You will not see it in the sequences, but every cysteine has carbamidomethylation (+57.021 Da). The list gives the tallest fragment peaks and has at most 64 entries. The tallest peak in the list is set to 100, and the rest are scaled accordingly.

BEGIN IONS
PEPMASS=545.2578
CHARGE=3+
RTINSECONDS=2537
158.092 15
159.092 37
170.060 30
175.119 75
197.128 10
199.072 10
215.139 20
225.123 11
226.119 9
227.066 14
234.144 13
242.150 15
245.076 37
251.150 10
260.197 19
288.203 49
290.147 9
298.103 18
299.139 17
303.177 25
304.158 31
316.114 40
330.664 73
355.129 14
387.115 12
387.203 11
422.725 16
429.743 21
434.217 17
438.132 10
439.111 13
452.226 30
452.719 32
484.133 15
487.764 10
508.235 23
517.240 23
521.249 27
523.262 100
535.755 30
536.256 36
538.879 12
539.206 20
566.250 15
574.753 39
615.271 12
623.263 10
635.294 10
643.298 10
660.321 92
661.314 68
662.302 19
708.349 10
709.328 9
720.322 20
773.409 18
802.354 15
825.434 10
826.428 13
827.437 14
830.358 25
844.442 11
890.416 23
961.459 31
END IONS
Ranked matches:
1. IQYYNDKSDAM(ox)AAK, 60%
Annotation: 709.328 y7; 615.271 y11++; 242.150 b2 +IQ; 225.123 b2-NH3; 387.203 b3-H2O
Another precursor seems to contribute: EDALHAYNR/2 at m/z 544.76, with 175.119 y1; 245.076 b2; 316.114 b3; 452.226 y3; 523.262 y4; 660.321 y5; 773.409 y6; 844.442 y7

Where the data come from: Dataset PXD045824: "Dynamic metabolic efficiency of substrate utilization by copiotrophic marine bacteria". Species in the dataset: Alteromonas macleodii and Ruegeria pomeroyi DSS-3. Recorded for this sample: strain: DSS-3; material: cells; medium: acetate. Protein digestion was performed with trypsin. Acquisition was done on Orbitrap Fusion.